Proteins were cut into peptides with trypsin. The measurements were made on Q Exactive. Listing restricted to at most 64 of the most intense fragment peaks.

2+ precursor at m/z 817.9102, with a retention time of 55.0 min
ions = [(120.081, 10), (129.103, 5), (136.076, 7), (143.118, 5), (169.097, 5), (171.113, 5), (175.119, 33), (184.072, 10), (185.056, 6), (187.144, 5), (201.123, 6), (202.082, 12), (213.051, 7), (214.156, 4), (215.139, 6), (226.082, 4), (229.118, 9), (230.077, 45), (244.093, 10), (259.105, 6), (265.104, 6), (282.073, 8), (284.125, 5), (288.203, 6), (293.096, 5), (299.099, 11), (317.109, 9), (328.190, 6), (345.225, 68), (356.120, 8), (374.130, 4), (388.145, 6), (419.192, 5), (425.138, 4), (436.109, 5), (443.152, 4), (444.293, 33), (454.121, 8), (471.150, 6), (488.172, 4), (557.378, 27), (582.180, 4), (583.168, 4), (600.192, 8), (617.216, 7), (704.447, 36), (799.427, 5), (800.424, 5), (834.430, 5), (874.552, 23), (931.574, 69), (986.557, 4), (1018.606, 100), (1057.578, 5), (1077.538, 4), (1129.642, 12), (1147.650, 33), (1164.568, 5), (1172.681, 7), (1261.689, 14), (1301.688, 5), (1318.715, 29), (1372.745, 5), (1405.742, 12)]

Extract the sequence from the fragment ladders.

The 2+ precursor at m/z 817.9102 corresponds to a neutral mass of 1633.806 Da.

With water plus a proton (19.018) as the starting point, the y ladder from the C-terminus reads:
y1 175.119: +156.101 = R
y2 288.203: +113.084 = L/I
y3 345.225: +57.022 = G
y4 444.293: +99.068 = V
y5 557.378: +113.085 = L/I
y6 704.447: +147.069 = F
y8 874.552: +170.105 = maybe A + V, or G + L/I; order not shown
y9 931.574: +57.022 = G
y10 1018.606: +87.032 = S
y11 1147.650: +129.044 = E
y12 1261.689: +114.039 = N
y13 1318.715: +57.026 = G
y14 1405.742: +87.027 = S
Beyond the last y ion, up to the whole peptide (MH+): 229.07 = maybe D + N; order not shown

b series | from N-terminus | start H+ (1.007):
b2 230.077: +229.070 = maybe D + N; order not shown
b3 317.109: +87.032 = S
b4 374.130: +57.021 = G
b5 488.172: +114.042 = N
b6 617.216: +129.044 = E

Together the steps give <gap 229.070>SGNESG<gap 170.105>FLVGLR, with each open stretch written as its mass. Leu and Ile weigh the same, so both are written L.

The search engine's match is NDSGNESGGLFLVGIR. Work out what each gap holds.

- ND: calculated 229.070, observed 229.070
- GL: calculated 170.106, observed 170.105
Total: 1633.806 Da calculated, 1633.806 Da from the precursor.

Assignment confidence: 99%
Marked peaks: 1018.61 y10, 931.57 y9, 345.23 y3, 230.08 b2, 704.45 y6, 175.12 y1, 1147.65 y11, 444.29 y4, 1318.72 y13, 557.38 y5, 874.55 y8, 1261.69 y12, 1129.64 y11-H2O, 1405.74 y14, 202.08 a2, 299.10 b3-H2O, 120.08 immonium F, 244.09 internal NE, 317.11 b3, 600.19 b6-NH3, 356.12 b4-H2O, 213.05 b2-NH3, 617.22 b6, 259.11 internal SGN, 471.15 b5-NH3, 388.15 internal SGNE, 288.20 y2, 171.11 internal GL, 143.12 internal GL-CO, 1301.69 y13-NH3, 374.13 b4, 488.17 b5, 226.08 internal NE-H2O